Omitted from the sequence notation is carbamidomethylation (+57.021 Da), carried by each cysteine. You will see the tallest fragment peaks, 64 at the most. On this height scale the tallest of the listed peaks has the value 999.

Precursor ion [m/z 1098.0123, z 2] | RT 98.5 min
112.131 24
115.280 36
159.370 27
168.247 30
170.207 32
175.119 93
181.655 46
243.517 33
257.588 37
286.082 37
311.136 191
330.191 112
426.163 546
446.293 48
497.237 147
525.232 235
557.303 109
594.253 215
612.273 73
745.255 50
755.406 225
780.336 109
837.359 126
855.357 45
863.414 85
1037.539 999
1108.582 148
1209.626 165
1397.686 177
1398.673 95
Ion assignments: 175.119 (y1) | 311.136 (b3) | 426.163 (b4) | 497.237 (a5) | 525.232 (b5) | 557.303 (y5) | 594.253 (b6-18) | 755.406 (y7) | 780.336 (b7-18) | 837.359 (b8-18) | 855.357 (b8) | 1037.539 (y11) | 1108.582 (y12) | 1209.626 (y13) | 1397.686 (y15)
First choice: [-17.0265]-QAQDVSWGMTAPGGAPTPVADR
Chance of being right: 99%
Mods: cyclisation to pyroglutamate on the N-terminus; Chemical formula: C94H143N27O32S; Calculated monoisotopic mass: 2194.0113 Da; Precursor mass error: -0.6 ppm; Bond coverage: 11 of 21; Taxon: Mycobacterium tuberculosis; Precursor neutral mass: 2194.010 Da

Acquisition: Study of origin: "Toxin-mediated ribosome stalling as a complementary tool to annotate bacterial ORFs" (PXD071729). Organism(s): Mycobacterium tuberculosis H37Rv. The digestion used trypsin. The measurements were made on Orbitrap Eclipse.